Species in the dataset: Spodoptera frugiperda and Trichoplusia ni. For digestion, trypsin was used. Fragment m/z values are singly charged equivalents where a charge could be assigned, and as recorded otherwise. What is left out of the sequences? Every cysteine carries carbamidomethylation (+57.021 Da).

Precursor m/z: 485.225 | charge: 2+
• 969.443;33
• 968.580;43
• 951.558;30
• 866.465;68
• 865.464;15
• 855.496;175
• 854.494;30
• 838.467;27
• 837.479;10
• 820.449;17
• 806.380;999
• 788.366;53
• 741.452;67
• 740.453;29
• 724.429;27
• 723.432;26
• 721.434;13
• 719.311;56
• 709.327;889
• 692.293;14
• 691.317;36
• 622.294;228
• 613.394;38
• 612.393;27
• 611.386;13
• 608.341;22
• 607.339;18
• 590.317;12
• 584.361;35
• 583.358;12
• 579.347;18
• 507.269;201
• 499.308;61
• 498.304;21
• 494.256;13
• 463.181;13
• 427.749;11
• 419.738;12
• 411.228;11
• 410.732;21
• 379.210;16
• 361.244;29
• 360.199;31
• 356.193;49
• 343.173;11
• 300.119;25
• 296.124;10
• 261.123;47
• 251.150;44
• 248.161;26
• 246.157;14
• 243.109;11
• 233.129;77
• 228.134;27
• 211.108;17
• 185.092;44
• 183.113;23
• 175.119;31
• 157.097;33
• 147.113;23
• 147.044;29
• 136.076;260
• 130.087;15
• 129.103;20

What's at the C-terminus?
It is arginine (R).

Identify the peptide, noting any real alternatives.
* YPSDFNAR: 0.99

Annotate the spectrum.
ion	m/z
y7	806.380
y6	709.327
imm. Y	136.076
y5	622.294
y4	507.269
a2	233.129
y7-H2O	788.366
b2	261.123
internal-PS	185.092
y6-H2O	691.317
prec	969.443
internal-PS-CO	157.097
y3	360.199
y1	175.119
internal-PSD	300.119
y2	246.157
b4	463.181
y3-NH3	343.173

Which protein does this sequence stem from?
6-phosphofructo-2-kinase/fructose-2, 6-bisphosphatase isoform X1 (LOC118269058, A0A9R0EK07, Spodoptera frugiperda), residues 373 to 380 (not unique: other genes encoding it, 2).

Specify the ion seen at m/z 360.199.
mz=360.199; ion=y3; description=the last 3 residues (NAR), charge 1+